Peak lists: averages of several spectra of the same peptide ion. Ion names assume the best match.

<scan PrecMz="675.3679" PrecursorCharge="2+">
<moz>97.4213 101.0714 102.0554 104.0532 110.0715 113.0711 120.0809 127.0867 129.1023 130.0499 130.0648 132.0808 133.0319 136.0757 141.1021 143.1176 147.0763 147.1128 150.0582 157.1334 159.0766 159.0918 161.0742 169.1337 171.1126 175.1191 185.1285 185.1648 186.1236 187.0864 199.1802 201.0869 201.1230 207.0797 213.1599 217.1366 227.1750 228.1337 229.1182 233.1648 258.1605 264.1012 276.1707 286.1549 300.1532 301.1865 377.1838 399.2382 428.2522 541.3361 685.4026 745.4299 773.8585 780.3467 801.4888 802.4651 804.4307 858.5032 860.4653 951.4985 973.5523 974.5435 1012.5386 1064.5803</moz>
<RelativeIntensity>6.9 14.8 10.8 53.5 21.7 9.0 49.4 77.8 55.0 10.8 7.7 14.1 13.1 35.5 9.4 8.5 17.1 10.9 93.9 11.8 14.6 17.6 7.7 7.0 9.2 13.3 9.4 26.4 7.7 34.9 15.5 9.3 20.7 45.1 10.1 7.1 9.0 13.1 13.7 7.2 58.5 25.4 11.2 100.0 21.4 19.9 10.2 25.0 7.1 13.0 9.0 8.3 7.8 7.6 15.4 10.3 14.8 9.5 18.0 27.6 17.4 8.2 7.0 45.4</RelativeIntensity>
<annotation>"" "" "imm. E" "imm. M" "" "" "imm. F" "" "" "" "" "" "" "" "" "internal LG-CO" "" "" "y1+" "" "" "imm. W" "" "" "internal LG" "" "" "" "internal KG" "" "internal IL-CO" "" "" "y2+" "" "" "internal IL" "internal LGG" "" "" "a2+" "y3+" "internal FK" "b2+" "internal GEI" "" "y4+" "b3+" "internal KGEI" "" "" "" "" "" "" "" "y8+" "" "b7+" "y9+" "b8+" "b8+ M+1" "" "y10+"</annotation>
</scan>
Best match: VWIFKGEILGGM
Confidence in the match: confident, 99%
Monoisotopic mass: 1348.7213 Da
Source protein: Small ribosomal subunit protein uS3 (rpsC, P0A7V3)
Protein positions: 200-211
Protein's organism: Escherichia coli
Residues the ladder does not order: V1-W2, K5-E7

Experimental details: Sample source (organism): Escherichia coli. Which fragmentation method? HCD.